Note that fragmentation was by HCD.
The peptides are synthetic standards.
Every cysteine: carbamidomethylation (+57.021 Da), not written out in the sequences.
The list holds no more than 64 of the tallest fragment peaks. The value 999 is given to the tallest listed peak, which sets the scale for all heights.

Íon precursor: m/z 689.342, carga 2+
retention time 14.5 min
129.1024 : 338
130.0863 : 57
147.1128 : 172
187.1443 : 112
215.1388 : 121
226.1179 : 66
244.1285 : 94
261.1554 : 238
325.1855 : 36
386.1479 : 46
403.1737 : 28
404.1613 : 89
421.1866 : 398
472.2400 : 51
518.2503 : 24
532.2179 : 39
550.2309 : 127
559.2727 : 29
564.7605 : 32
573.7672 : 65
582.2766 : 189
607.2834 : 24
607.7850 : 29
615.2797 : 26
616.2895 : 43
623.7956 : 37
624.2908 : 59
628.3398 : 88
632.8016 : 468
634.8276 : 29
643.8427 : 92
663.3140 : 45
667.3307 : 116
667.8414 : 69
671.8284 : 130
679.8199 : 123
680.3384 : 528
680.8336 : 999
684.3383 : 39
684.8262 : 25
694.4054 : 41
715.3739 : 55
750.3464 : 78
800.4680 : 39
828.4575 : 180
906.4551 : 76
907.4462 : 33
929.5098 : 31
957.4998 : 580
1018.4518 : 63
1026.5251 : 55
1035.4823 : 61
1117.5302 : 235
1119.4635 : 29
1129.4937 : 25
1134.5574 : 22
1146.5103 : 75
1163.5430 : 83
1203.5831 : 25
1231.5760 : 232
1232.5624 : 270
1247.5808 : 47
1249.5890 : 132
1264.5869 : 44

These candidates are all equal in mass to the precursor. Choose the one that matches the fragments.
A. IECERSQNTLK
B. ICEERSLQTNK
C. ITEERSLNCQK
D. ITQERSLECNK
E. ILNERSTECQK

Final answer: D, ITQERSLECNK. Matched b and y ions by option: 5 for A, 8 for B, 9 for C, 23 for D and 6 for E.

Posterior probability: 99%
Peak assignments: 680.83 p-NH3^2 | 957.50 b8 | 680.34 p-H2O^2 | 632.80 y10^2 | 421.19 y3 | 129.10 y1-H2O | 261.16 y2 | 1117.53 b9 | 1231.58 b10 | 582.28 y9^2 | 828.46 b7 | 147.11 y1 | 550.23 y4 | 215.14 b2 | 187.14 a2 | 244.13 y2-NH3 | 404.16 y3-NH3 | 628.34 b5 | 1163.54 y9 | 750.35 y6 | 906.46 y7 | 1146.51 y9-NH3 | 573.77 y9-NH3^2 | 1035.48 y8 | 624.29 y10-NH3^2 | 130.09 y1-NH3 | 715.37 b6 | 472.24 b4 | 663.31 y5 | 1264.59 y10 | 616.29 b10^2 | 800.47 a7 | 532.22 y4-H2O | 623.80 y10-H2O^2 | 325.19 b3-H2O | 929.51 a8 | 607.79 b10-H2O^2 M+1 | 559.27 b9^2 | 403.17 y3-H2O | 1203.58 a10 | 607.28 b10-H2O^2 | 518.25 y8^2